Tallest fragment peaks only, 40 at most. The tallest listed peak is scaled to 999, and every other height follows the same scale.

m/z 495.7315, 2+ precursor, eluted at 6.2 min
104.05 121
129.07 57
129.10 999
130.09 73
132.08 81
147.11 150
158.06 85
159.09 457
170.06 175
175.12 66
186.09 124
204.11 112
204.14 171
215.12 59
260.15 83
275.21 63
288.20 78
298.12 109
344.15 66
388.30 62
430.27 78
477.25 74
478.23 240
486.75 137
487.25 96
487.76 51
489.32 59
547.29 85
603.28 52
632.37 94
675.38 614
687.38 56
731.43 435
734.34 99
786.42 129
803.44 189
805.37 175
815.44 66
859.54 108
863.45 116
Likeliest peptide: GQASDEDIR
Conf.: 90%
Other possibilities: -
Modified residues: none
Formula: C38H63N13O18
Calculated mass: 989.4414 Da
Error: +7.1 ppm
Intensity explained: 9%
Cleavages seen: 4 of 8
Taxon: Acididesulfobacillus acetoxydans
Precursor neutral mass: 989.448 Da
Order not shown by the fragments: G1-Q2, S4-D7
Fragment assignments: 805.37 = y7 | 186.09 = b2 | 734.34 = y6 | 288.20 = y2 | 175.12 = y1

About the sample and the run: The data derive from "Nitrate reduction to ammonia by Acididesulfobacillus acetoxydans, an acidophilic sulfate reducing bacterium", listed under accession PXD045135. Organism(s): Acididesulfobacillus acetoxydans. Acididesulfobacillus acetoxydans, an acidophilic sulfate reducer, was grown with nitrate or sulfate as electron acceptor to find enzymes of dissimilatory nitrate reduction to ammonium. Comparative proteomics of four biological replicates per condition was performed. Sample details: strain: DSM 29876; material: cells; medium: anoxic basal medium with glycerol and yeast extract; time: mid-exponential phase; treatment: nitrate as electron acceptor (20 mM nitrate). Digestion was done with trypsin. Tandem mass spectra were obtained on Orbitrap Exploris 480 by means of HCD fragmentation.